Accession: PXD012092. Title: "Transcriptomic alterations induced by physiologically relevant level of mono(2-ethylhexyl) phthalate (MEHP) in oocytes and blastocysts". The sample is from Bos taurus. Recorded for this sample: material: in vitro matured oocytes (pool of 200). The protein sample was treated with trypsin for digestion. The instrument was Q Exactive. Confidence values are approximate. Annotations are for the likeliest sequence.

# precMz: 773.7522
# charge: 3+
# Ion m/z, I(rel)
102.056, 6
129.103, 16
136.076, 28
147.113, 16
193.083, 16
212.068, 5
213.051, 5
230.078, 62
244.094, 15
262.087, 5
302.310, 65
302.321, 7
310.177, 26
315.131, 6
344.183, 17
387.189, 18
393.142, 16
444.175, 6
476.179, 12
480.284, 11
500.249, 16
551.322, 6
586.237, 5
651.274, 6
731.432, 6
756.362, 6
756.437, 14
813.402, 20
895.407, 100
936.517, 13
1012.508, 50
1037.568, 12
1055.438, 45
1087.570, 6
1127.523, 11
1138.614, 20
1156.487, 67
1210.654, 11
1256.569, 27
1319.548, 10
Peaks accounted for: 102.056 = Imm-E, 129.103 = y1-H2O, 136.076 = Imm-Y, 147.113 = y1, 310.177 = y2, 480.284 = y4, 500.249 = b4, 551.322 = y5, 756.437 = b6, 936.517 = y9, 1037.568 = y10, 1138.614 = y11
Interpretation: VREDKKPEQATTSAQVAGLYK (prob. 90%)
Mods: none; Formula: C100H167N29O34; Mass error: +5.1 ppm; Matched intensity: 23%; Source protein: DNA ligase (LIG1, A0A3S5ZPU0); Position in protein: 1027-1047; Organism: Bos taurus; Measured neutral mass: 2318.235 Da; Stretches of unproven order: V1-D4, P7-A10, S13-V16, G18-L19